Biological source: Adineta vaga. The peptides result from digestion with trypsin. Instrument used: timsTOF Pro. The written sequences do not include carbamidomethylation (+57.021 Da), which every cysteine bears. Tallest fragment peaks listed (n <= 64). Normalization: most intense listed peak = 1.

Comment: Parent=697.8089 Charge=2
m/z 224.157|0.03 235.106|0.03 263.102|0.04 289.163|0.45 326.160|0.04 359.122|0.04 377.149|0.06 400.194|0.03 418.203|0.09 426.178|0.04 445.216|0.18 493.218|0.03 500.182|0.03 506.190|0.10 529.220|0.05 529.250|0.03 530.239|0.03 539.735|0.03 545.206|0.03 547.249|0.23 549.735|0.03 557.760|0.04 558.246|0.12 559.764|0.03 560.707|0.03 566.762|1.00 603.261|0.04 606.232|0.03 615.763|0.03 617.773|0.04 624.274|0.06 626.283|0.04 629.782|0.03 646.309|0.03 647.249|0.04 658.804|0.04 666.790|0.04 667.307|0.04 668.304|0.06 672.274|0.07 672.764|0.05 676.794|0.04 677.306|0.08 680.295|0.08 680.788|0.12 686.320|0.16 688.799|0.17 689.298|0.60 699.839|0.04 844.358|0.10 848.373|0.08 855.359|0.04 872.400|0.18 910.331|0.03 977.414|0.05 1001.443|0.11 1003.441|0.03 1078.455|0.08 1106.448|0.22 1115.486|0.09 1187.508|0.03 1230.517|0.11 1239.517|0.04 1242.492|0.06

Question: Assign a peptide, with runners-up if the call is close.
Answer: FDNEWREENR
Assignment confidence: very high, 99%

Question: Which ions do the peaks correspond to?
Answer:
235.106 → a2
263.102 → b2
289.163 → y2
359.122 → internal DNE
377.149 → b3
400.194 → y3-H2O
418.203 → y3
445.216 → y6(2+)
506.190 → b4
547.249 → y4
557.760 → y8-H2O(2+)
558.246 → y8-NH3(2+)
566.762 → y8(2+)
615.763 → y9-NH3(2+)
624.274 → y9(2+)
686.320 → y5-NH3
688.799 → prec-H2O(2+)
689.298 → prec-NH3(2+)
848.373 → b6
872.400 → y6-NH3
977.414 → b7
1001.443 → y7-NH3
1078.455 → a8
1106.448 → b8
1115.486 → y8-NH3
1230.517 → y9-NH3

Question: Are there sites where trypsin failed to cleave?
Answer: Yes; the enzyme missed 1, after R6.

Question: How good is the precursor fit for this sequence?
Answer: The expected m/z is 697.8078, making the error +1.5 ppm.

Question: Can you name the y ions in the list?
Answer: y2, y3, y4, y6, y8 and y9.

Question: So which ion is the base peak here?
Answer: For m/z 566.762, the assignment is y8(2+): the last 8 residues (NEWREENR), charge 2+.